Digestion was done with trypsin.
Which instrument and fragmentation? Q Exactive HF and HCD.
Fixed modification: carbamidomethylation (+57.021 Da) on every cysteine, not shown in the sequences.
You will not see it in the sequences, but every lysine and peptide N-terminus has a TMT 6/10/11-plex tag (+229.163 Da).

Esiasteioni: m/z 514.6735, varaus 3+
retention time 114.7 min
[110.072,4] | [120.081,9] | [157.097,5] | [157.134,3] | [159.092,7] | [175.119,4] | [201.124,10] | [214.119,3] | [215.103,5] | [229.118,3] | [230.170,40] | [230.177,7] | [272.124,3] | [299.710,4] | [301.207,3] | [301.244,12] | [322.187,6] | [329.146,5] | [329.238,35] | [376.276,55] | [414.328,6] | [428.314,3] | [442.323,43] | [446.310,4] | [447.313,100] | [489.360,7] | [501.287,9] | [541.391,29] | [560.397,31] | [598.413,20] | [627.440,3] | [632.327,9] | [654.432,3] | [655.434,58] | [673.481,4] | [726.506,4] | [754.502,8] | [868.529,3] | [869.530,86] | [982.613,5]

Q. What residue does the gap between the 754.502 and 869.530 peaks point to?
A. The spacing of 115.028 matches aspartate (D), whose residue mass is 115.027.

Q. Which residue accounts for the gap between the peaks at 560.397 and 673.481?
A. A difference of 113.084 is observed; it matches leucine or isoleucine (L/I), residue mass 113.084.

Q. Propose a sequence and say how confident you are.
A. VIVGGVDLLAK [99%]

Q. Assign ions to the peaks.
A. 376.276: y1 | 447.313: y2 | 560.397: y3 | 673.481: y4 | 329.238: b1 | 442.323: b2 | 541.391: b3 | 598.413: b4 | 655.434: b5 | 754.502: b6 | 869.530: b7 | 982.613: b8 | 301.244: a1 | 414.328: a2 | 627.440: a5 | 726.506: a6 | 157.097: internal VG | 201.124: internal DL-CO | 214.119: internal VGG | 215.103: internal VD | 229.118: internal DL | 272.124: internal GVD | 329.146: internal GGVD | 230.170: whole tag